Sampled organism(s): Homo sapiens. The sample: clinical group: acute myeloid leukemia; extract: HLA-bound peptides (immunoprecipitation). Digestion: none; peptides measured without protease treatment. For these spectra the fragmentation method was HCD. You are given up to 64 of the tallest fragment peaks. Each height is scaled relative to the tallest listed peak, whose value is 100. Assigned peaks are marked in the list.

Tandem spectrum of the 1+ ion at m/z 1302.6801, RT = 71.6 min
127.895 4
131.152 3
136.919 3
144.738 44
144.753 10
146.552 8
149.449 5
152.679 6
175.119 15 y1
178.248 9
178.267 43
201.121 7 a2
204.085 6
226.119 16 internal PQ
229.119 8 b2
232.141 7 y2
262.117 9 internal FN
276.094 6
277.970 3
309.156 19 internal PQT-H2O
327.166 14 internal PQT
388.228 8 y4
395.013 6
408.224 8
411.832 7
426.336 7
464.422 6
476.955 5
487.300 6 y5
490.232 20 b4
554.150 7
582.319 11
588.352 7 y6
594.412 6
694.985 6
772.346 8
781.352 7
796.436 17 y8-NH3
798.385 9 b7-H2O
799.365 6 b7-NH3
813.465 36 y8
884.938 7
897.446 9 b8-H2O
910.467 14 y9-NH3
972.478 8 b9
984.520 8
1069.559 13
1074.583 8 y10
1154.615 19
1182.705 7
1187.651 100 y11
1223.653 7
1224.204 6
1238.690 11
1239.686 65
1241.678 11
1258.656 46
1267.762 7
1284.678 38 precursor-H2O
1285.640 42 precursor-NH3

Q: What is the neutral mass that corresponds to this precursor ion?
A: M = (m/z − 1.00728) × 1 = 1301.673 Da.

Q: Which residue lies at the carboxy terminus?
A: Arginine, written R.

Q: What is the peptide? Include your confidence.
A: DIFNPQTVGVGR
Est. probability: 0.99

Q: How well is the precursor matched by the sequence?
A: Calculated m/z: 1302.6801; error: 0.0 ppm.

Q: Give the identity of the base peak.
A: The peak at m/z 1187.651 belongs to y11, i.e. the last 11 residues (IFNPQTVGVGR), charge 1+.

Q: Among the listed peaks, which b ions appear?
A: b2, b4 and b9.